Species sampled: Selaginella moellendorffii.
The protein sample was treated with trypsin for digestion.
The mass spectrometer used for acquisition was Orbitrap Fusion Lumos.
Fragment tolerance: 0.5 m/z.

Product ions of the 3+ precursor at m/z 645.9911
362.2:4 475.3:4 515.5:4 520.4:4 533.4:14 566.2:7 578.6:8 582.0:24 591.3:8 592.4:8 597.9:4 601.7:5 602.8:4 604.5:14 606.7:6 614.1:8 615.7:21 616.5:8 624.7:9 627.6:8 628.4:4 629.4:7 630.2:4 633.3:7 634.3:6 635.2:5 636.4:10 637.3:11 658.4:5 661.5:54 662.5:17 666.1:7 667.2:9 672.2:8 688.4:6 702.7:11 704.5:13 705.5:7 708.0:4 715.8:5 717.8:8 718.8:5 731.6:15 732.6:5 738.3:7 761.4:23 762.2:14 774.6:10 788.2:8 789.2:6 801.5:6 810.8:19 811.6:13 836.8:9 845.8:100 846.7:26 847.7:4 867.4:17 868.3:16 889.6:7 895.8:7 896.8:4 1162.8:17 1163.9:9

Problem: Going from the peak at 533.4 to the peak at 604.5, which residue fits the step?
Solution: Difference 71.1, in line with alanine (A) (residue mass 71.0).

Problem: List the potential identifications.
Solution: FVDISKEDLDLGAADEAK
Confidence: 99%

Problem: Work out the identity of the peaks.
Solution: y5 at 533.4, y6 at 604.5, y7 at 661.5, y8 at 774.6, y9 at 889.6, y14^2 at 731.6, y15^2 at 788.2, y16^2 at 845.8, b3 at 362.2, b4 at 475.3, b10 at 1162.8, b10^2 at 582.0, b12^2 at 667.2, b13^2 at 702.7, b7-H2O at 801.5, y7+i at 662.5, b10+i at 1163.9

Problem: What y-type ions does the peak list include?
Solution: y5, y6, y7, y8, y9, y14, y15 and y16.

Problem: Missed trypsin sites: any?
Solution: After K6; 1 in total.

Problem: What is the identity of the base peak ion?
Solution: That peak, m/z 845.8, is y16^2: the last 16 residues (DISKEDLDLGAADEAK), charge 2+.